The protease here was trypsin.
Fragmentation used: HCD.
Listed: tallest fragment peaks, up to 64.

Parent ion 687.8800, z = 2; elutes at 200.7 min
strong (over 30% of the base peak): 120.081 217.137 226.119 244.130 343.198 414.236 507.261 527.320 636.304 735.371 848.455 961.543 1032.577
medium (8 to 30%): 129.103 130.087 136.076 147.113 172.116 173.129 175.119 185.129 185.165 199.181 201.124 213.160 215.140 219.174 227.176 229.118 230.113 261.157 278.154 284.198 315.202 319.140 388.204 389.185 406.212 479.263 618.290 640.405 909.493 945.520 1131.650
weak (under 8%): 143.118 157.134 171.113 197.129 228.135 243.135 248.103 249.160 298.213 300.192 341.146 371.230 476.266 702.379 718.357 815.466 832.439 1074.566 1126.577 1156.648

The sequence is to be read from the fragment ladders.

The precursor sits at m/z 687.8800 with charge 2+, so the neutral mass is 1373.745 Da.

y series from the C-terminal end, starting value H2O + H+ (19.018):
y1 147.113: +128.095 = K
y2 278.154: +131.041 = M
y3 406.212: +128.058 = Q
y4 507.261: +101.049 = T
y5 636.304: +129.043 = E
y6 735.371: +99.067 = V
y7 848.455: +113.084 = L/I
y8 961.543: +113.088 = L/I
y9 1032.577: +71.034 = A
y10 1131.650: +99.073 = V
Subtract the last y ion from the whole peptide (MH+): 243.10 = maybe D + K, or D + Q, or E + N, or G + W; order not shown

Here is the b series, read from the N-terminus and starting from a proton (1.007):
b2 244.130: +243.123 = maybe D + K, or R + S; order not shown
b3 343.198: +99.068 = V
b4 414.236: +71.038 = A
b5 527.320: +113.084 = L/I
b6 640.405: +113.085 = L/I

These singly charged ions give only part of the sequence: [gap 243.123]VALLVETQMK. L = Leu or Ile.

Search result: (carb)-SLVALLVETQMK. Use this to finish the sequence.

The gap of 243.123 is (carb)-SL, calculated 243.122.
Peptide mass: 1373.759 Da (calculated).

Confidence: 90%
Peak identities: y_1-H2O 129.103, y_1-NH3 130.087, internal VA-CO 143.118, y_1 147.113, internal AL-CO 157.134, internal VA 171.113, internal AL 185.129, internal LV-CO 185.165, internal LL-CO 199.181, internal VE-CO 201.124, internal LV 213.160, b_2-H2O 226.119, internal LL 227.176, internal VE 229.118, internal TQ 230.113, b_2 244.130, y_2 278.154, internal LVA 284.198, internal ALL 298.213, a_3 315.202, b_3 343.198, y_3-H2O 388.204, y_3-NH3 389.185, y_3 406.212, b_4 414.236, y_4 507.261, b_5 527.320, y_5-H2O 618.290, y_5 636.304, b_6 640.405, y_6 735.371, y_7 848.455, y_8 961.543, y_9 1032.577, y_10 1131.650